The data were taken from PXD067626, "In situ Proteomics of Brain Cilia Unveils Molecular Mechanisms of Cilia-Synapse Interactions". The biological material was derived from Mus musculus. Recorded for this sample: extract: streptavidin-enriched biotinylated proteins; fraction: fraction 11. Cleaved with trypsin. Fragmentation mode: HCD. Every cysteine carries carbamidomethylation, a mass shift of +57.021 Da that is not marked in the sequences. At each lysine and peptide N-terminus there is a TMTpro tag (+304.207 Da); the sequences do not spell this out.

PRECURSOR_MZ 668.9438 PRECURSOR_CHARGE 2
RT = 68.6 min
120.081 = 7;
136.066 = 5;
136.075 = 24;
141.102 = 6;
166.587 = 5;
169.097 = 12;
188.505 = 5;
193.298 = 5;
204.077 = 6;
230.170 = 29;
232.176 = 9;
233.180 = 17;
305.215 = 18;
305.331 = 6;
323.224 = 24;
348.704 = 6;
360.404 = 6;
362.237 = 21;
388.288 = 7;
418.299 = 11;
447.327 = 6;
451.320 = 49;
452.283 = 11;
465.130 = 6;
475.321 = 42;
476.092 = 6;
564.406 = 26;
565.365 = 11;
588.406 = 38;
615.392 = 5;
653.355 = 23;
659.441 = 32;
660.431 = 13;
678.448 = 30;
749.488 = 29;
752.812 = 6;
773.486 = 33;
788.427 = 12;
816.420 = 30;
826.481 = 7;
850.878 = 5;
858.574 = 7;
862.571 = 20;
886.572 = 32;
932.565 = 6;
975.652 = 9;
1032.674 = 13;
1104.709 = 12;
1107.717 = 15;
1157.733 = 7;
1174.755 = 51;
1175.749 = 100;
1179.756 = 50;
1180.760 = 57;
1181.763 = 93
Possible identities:
* GLLANLK (98%)
Calculated mass: 1335.8735 Da | Bonds covered: 6 of 6 | Observed mass: 1335.873 Da | Order not fixed by the main ion series: none
Annotated peaks:
451.32	y1+
564.41	y2+
678.45	y3+
749.49	y4+
862.57	y5+
975.65	y6+
362.24	b1+
475.32	b2+
588.41	b3+
659.44	b4+
773.49	b5+
886.57	b6+
447.33	a2+
858.57	a6+
660.43	parent-NH3++
305.22	whole tag